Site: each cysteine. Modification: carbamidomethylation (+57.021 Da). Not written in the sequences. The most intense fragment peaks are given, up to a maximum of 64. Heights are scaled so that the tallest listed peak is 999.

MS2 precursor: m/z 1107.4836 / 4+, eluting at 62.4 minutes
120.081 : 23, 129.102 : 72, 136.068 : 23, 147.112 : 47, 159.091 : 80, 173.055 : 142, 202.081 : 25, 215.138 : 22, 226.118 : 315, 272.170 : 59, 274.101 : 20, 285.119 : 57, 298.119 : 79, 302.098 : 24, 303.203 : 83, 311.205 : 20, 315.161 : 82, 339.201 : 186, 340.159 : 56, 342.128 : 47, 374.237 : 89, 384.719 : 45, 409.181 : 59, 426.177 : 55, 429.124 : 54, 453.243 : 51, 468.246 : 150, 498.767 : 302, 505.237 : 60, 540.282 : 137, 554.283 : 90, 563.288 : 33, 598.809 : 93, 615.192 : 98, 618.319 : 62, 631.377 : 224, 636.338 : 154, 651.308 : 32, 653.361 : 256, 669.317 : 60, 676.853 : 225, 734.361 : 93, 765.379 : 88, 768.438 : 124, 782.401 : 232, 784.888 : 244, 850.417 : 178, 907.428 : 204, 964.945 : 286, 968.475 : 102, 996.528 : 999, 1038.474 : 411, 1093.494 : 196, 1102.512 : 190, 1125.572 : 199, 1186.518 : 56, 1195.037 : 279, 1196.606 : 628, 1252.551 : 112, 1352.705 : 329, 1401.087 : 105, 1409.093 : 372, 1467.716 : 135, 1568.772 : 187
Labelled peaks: {"147.112": "y1", "303.203": "y3", "374.237": "y4", "631.377": "y7", "768.438": "y8", "384.719": "y8^2", "996.528": "y10", "498.767": "y10^2", "1125.572": "y11", "563.288": "y11^2", "1196.606": "y12", "598.809": "y12^2", "1352.705": "y14", "676.853": "y14^2", "1467.716": "y15", "734.361": "y15^2", "1568.772": "y16", "784.888": "y16^2", "850.417": "y17^2", "907.428": "y18^2", "964.945": "y19^2", "1038.474": "y20^2", "1102.512": "y21^2", "1401.087": "y26^2", "315.161": "b3", "540.282": "b5", "653.361": "b6", "782.401": "b7", "968.475": "b8", "129.102": "y1-18", "554.283": "y11-18^2", "1093.494": "y21-18^2", "1186.518": "y23-18^2", "636.338": "b6-17", "765.379": "b7-17", "173.055": "internal DG", "202.081": "internal SN", "215.138": "internal TI", "226.118": "internal PQ", "274.101": "internal TDG", "302.098": "internal EDG", "339.201": "internal PQI", "340.159": "internal NPQ", "453.243": "internal NPQI", "468.246": "internal PQIE", "120.081": "imm. F", "159.091": "imm. W"}
Top hit: LSNPQIEWQNSTIDS(ph)EDGEQFDNMTDGVAEPMHGSLAGVK
Posterior probability: 0.45
Not ruled out: LSNPQIEWQNS(ph)TIDSEDGEQFDNMTDGVAEPMHGSLAGVK - 0.35; LSNPQIEWQNST(ph)IDSEDGEQFDNMTDGVAEPMHGSLAGVK - 0.20
Source protein: Activity-dependent neuroprotector homeobox protein (ADNP, Q9H2P0)
Protein positions: 1057-1096

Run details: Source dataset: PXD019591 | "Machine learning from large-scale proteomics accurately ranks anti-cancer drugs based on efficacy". The sample was obtained from Homo sapiens. The peptides come from proteins digested with trypsin. Data were collected on Q Exactive Plus.